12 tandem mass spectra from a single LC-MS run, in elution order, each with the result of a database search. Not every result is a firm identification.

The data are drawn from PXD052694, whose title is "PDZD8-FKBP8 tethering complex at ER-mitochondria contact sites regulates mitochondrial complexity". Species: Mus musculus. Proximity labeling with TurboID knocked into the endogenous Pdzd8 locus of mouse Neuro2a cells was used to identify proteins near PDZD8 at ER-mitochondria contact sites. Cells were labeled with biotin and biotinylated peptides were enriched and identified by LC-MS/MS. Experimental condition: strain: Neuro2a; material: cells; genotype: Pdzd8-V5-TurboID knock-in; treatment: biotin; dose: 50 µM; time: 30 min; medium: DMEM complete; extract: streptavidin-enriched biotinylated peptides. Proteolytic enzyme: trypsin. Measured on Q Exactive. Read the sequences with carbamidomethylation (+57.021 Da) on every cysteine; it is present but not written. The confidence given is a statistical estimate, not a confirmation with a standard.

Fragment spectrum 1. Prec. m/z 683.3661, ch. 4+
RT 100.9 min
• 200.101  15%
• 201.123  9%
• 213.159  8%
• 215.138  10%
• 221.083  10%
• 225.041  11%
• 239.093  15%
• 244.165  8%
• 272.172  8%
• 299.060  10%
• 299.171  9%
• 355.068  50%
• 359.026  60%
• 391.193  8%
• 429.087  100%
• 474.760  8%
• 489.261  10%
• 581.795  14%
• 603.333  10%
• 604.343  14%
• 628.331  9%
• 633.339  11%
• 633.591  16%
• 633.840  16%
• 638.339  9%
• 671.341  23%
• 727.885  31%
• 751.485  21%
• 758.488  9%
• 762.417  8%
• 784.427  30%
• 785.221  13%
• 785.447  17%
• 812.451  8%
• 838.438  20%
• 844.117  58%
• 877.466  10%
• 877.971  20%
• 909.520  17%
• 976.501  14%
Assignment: AQPIRWSHWILSHAVALTRDSER as its M+1 isotope (90%)
Explained intensity: 37%
Protein: Argininosuccinate lyase (Asl, Q91YI0)
Peak assignments:
b2 200.101
y3 391.193
b9²⁺ 581.795
y21⁴⁺ 633.339
y21⁴⁺ M+1 633.591
y21⁴⁺ M+2 633.840
b10²⁺ 638.339
y12²⁺ 671.341
y13²⁺ 727.885
y14²⁺ 784.427
y21³⁺ 844.117
y15²⁺ 877.466
y15²⁺ M+1 877.971
b8 976.501

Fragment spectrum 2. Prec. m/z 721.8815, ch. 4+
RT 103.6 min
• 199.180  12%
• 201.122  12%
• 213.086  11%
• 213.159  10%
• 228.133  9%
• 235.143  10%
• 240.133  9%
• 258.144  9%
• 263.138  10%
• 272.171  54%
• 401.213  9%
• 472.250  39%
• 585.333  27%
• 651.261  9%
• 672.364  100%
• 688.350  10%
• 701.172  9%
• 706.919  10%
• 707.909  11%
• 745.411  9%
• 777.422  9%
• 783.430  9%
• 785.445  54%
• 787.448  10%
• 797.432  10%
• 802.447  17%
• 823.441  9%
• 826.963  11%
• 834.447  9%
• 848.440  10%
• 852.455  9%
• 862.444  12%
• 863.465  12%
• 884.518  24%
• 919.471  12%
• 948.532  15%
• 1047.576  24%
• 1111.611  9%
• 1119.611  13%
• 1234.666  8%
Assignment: IGSCTQQDVELHVQ[+0.9840]KIYVISLAEPR (60%); alternatively IGSCTQQDVELHVQKIYVISLAEPR as its M+1 isotope (15%); alternatively IGSCTQQ[+0.9840]DVELHVQKIYVISLAEPR (10%)
Protein: Aspartate--tRNA ligase, cytoplasmic (Dars1, Q922B2)
Peak assignments (top candidate):
int(IS) 201.122
int(VI) 213.159
int(YV-CO) 235.143
b3-H2O 240.133
b3 258.144
int(YV) 263.138
y2 272.171
y3 401.213
y4 472.250
y5 585.333
y6 672.364
y7 785.445
y8 884.518
y16²⁺ 948.532
y9 1047.576
y19²⁺ 1119.611

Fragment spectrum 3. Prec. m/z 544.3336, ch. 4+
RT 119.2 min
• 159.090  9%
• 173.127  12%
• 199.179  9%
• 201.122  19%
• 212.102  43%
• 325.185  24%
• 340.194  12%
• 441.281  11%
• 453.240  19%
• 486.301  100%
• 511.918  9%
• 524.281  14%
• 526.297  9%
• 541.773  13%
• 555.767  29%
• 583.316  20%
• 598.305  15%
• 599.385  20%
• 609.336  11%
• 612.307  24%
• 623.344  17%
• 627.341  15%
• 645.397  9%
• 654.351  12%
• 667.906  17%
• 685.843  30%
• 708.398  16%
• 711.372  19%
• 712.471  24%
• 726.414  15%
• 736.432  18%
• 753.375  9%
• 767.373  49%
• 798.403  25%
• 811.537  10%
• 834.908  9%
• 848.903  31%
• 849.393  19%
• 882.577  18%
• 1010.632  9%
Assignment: no reliable match

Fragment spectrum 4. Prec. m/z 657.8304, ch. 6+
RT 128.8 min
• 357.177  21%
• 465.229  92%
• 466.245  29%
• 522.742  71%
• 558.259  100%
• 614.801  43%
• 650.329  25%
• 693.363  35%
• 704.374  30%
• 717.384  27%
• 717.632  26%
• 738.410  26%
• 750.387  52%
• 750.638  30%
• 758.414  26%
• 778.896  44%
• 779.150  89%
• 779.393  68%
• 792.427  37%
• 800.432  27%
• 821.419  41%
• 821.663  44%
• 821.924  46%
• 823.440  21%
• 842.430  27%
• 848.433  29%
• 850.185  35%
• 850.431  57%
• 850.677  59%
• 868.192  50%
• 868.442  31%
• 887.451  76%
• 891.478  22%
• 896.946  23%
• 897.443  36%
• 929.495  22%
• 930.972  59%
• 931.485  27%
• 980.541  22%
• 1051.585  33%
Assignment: VGAEDADGIDMAYRVLADHARTITVALADGGRPDNTGR as its M+2 isotope (60%)
Peak assignments:
b4 357.177
y9²⁺ 465.229
y10²⁺ 522.742
y11²⁺ 558.259
y12²⁺ 614.801
y13²⁺ 650.329
y20³⁺ 693.363
y15²⁺ 750.387
y17-H2O²⁺ 848.433

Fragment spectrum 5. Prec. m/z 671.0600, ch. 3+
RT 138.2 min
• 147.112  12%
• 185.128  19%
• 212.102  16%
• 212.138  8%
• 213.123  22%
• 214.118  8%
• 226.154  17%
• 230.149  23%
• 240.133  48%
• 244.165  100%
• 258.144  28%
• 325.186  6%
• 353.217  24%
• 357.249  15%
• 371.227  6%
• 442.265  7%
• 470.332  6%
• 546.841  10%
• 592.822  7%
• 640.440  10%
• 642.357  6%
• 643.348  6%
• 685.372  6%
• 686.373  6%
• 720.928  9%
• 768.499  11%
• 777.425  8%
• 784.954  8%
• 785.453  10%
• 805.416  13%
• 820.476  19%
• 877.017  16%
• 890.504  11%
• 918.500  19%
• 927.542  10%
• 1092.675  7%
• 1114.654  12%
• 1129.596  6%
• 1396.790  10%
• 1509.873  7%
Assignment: FQEEVKIPRVN[+0.9840]ISLLPK (35%); alternatively FQ[+0.9840]EEVKIPRVNISLLPK (20%); alternatively FQEEVKIPRVNISLLPK as its M+1 isotope (20%)
Peak assignments (top candidate):
y1 147.112
y2-H2O 226.154
y2 244.165
y3 357.249
y4 470.332

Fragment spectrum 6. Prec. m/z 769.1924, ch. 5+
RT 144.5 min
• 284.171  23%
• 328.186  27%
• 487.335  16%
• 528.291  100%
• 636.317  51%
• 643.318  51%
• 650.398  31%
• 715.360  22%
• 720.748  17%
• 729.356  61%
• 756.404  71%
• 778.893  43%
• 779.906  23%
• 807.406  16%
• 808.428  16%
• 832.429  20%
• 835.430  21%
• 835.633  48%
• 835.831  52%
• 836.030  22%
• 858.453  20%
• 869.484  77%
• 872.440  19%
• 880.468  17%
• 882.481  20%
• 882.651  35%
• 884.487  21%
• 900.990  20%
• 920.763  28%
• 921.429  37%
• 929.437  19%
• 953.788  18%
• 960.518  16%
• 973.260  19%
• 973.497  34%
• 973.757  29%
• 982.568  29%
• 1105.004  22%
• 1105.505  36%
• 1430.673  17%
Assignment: HCGALRVLNSYWVGEDSTYKFFEVILIDPFHK as its M+1 isotope (90%)
Explained intensity: 51%
Protein: Large ribosomal subunit protein eL15 (Rpl15, Q9CZM2)
Peak assignments:
y2 284.171
y4 528.291
b11²⁺ 636.317
y5 643.318
b12²⁺ 729.356
y6 756.404
b13²⁺ 778.893
b14²⁺ 807.406
y7 869.484
b23³⁺ 920.763
b16²⁺ 929.437
b24³⁺ 953.788
y8 982.568
b19²⁺ 1105.004
b19²⁺ M+1 1105.505

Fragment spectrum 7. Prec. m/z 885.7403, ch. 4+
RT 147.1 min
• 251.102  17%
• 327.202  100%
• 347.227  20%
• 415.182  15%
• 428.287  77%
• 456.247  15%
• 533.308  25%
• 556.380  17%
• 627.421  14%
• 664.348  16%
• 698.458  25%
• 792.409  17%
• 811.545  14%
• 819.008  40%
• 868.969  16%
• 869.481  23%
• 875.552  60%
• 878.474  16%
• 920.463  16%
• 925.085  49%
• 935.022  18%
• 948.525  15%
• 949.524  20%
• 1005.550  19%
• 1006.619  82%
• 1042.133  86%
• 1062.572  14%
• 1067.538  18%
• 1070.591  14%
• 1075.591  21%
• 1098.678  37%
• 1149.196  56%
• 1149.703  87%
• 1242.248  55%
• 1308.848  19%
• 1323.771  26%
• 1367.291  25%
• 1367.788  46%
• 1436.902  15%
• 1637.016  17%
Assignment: NLVEADYSYWTLAYVISLQGAQKLLAAKPLAK as its M+2 isotope (99%)
Explained intensity: 78%
Protein: Procollagen galactosyltransferase 1 (Colgalt1, Q8K297)
Peak assignments:
int(YS) 251.102
b3 327.202
int(VEAD) 415.182
y4 428.287
b4 456.247
y5 556.380
y6 627.421
y7 698.458
y8 811.545
y16²⁺ 819.008
y17²⁺ 875.552
y18²⁺ 925.085
y19²⁺ 1006.619
y20²⁺ 1042.133
y21²⁺ 1098.678
y22²⁺ 1149.196
y22²⁺ M+1 1149.703
y23²⁺ 1242.248
y13 1308.848
y24²⁺ 1323.771
y25²⁺ 1367.291
y25²⁺ M+1 1367.788
y14 1436.902
y16 1637.016

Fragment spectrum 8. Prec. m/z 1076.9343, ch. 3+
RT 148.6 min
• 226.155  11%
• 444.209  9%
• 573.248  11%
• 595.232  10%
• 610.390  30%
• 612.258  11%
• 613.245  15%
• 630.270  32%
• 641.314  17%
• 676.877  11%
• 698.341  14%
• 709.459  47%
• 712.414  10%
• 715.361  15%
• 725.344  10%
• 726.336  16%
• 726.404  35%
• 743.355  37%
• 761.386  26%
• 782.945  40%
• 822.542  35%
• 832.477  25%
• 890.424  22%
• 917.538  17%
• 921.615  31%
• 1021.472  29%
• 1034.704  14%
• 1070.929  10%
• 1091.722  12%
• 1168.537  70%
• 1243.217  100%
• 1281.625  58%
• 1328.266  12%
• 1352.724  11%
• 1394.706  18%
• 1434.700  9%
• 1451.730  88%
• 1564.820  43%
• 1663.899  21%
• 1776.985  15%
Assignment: ISNEEGIPKTGLLVLVLGIIFMEGNRASEK as its M+1 isotope (99%)
Explained intensity: 84%
Protein: MAGE family member A13 (Magea13, Q99PA7)
Peak assignments:
int(PK) 226.155
b4 444.209
b5 573.248
int(PKTGLL) 610.390
b6-H2O 612.258
b6-NH3 613.245
b6 630.270
y11²⁺ 641.314
b13²⁺ 676.877
a7 715.361
b7-H2O 725.344
b7-NH3 726.336
b14²⁺ 726.404
b7 743.355
y7 761.386
b15²⁺ 782.945
b16²⁺ 832.477
y8 890.424
b18²⁺ 917.538
y9 1021.472
prec-NH3³⁺ 1070.929
y10 1168.537
y23²⁺ 1243.217
y11 1281.625
y25²⁺ 1328.266
b13 1352.724
y12 1394.706
y13-NH3 1434.700
y13 1451.730
y14 1564.820
y15 1663.899
y16 1776.985

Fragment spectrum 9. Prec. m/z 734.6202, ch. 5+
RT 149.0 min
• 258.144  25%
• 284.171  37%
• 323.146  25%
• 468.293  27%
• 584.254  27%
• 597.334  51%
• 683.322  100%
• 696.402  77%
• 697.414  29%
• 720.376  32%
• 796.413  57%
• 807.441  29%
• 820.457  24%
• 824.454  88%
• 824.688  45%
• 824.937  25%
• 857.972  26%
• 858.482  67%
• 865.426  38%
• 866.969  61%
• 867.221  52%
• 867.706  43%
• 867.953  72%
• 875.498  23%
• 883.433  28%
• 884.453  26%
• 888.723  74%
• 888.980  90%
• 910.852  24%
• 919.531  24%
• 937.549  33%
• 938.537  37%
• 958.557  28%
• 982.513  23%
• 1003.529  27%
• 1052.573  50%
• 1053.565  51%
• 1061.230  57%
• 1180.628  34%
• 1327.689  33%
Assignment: GHQGFGVLSVILANHAIKLLASLFQDLQVEALHK as its M+2 isotope (98%)
Explained intensity: 50%
Protein: E3 ubiquitin-protein ligase UBR4 (Ubr4, A2AN08)
Peak assignments:
y2 284.171
b3 323.146
y4 468.293
b6 584.254
y5 597.334
b7 683.322
y6 696.402
b8 796.413
y7-NH3 807.441
y22³⁺ 820.457
y7 824.454
b17²⁺ 857.972
b9-H2O 865.426
b9 883.433
b26³⁺ 910.852
y8-H2O 919.531
y8 937.549
b10 982.513
y9 1052.573
y10 1180.628
y11 1327.689

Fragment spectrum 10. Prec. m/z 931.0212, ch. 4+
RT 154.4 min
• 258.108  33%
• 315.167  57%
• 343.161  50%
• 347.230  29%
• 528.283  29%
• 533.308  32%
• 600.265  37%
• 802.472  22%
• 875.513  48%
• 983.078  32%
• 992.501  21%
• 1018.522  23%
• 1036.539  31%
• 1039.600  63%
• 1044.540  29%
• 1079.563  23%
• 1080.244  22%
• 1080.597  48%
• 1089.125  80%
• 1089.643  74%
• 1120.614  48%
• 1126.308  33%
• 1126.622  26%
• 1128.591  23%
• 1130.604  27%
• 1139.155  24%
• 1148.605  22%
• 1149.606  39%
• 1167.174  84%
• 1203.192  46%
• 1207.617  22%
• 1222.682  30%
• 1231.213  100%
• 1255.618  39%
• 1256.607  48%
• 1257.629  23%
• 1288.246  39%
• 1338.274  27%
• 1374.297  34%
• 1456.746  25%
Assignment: DAGVQEPIYATIGAGVVNTIFTVVSLFLVERAGRR as its M+2 isotope (60%)
Peak assignments:
a4 315.167
b4 343.161
b6 600.265
y15²⁺ 875.513
y18²⁺ 1039.600
y19²⁺ 1089.125
y31³⁺ 1126.308
y21²⁺ 1167.174
y23-NH3²⁺ 1222.682
y23²⁺ 1231.213
y25²⁺ 1338.274

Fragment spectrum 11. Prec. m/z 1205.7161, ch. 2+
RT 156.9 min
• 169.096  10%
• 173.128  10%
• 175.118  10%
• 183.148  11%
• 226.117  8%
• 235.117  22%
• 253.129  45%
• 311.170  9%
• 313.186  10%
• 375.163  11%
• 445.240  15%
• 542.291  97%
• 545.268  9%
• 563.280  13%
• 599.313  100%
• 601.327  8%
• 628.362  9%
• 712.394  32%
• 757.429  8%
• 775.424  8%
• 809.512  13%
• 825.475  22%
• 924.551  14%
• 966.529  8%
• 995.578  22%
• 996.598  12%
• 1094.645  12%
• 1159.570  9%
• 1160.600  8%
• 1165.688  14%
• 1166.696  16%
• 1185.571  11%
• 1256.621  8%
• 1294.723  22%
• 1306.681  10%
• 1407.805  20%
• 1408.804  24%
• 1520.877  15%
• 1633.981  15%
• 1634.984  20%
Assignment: FSSAIGLVLLLEAVAVLIGPPSGGK as its M+2 isotope (99%)
Explained intensity: 69%
Protein: Monocarboxylate transporter 4 (Slc16a3, P57787)
Peak assignments:
b4-H2O 375.163
y5 445.240
y6 542.291
b6-H2O 545.268
b6 563.280
y7 599.313
y8 712.394
b8-H2O 757.429
b8 775.424
y9 825.475
y10 924.551
y11 995.578
y12 1094.645
y13 1165.688
y13 M+1 1166.696
y14 1294.723
y15 1407.805
y15 M+1 1408.804
y16 1520.877
y17 1633.981
y17 M+1 1634.984

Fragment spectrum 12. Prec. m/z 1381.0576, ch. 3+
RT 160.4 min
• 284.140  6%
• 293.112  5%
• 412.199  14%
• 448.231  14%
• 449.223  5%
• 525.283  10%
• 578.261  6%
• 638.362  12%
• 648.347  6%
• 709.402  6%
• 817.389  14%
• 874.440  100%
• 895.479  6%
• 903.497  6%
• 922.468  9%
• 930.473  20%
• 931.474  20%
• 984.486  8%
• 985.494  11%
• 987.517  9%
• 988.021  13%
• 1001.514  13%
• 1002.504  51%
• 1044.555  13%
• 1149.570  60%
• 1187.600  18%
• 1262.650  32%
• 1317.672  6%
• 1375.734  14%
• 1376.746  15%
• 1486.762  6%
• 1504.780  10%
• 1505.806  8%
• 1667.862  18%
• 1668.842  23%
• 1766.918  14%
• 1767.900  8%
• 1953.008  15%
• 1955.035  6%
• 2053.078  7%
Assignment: YEPWQLIAWSVLCTLLIVWVYELIFQPESLWSR as its M+3 isotope (99%)
Explained intensity: 81%
Protein: Sphingosine-1-phosphate lyase 1 (Sgpl1, Q8R0X7)
Peak assignments:
int(PW) 284.140
b2 293.112
int(PWQ) 412.199
y3 448.231
int(WVY) 449.223
int(PWQL) 525.283
int(WVYE) 578.261
y5 648.347
int(PWQLIA) 709.402
b6 817.389
y7 874.440
b7 930.473
b7 M+1 931.474
b8-NH3 984.486
b8-NH3 M+1 985.494
b8 1001.514
y8 1002.504
y9 1149.570
b9 1187.600
y10 1262.650
y21-H2O²⁺ 1317.672
y11 1375.734
y11 M+1 1376.746
b12 1486.762
y12 1504.780
y13 1667.862
y14 1766.918
y15 1953.008